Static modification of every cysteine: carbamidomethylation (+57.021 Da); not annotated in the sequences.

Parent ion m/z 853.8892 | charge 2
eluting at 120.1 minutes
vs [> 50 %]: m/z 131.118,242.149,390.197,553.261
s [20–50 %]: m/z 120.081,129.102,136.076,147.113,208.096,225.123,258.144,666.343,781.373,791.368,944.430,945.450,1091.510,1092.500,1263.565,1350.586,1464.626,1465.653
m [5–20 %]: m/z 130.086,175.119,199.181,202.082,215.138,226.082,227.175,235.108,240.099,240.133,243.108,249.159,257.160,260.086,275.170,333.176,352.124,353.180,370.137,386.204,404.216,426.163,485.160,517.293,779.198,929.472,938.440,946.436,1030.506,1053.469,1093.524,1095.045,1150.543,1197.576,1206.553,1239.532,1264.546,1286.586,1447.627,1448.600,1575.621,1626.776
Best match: IQNSGDFYDLYGGEK as its M+1 isotope
Probability correct: 90%
Molecular formula: C76H108N18O27; Calculated mass: 1704.7631 Da; Cleavages seen: 11 of 14; Protein: Tyrosine-protein phosphatase non-receptor type 6 (PTPN6, P29350); Taxon: Homo sapiens; Observed mass: 1705.764 Da (M+1 peak); Order taken from the database: I1-Q2, G5-D6, G13-E14
Labelled peaks: 147.11 (y1) | 333.18 (y3) | 390.20 (y4) | 553.26 (y5) | 666.34 (y6) | 781.37 (y7) | 944.43 (y8) | 1091.51 (y9) | 1263.57 (y11) | 1350.59 (y12) | 1464.63 (y13) | 242.15 (b2) | 129.10 (y1-H2O) | 130.09 (y1-NH3) | 258.14 (y2-H2O) | 225.12 (b2-NH3) | 202.08 (internal NS) | 243.11 (internal QN) | 260.09 (internal SGD) | 426.16 (internal DFY) | 120.08 (imm. F) | 136.08 (imm. Y)

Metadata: Material from Homo sapiens was analysed. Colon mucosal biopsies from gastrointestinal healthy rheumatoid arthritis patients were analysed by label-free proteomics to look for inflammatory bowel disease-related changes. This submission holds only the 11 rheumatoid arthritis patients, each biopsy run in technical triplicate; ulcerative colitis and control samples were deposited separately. The sample: material: colon mucosa biopsy; clinical group: rheumatoid arthritis, gastrointestinal healthy; method: label-free LC-MS/MS, Q Exactive Plus, positive DDA. Protein cleavage by trypsin. Note that fragmentation was by HCD.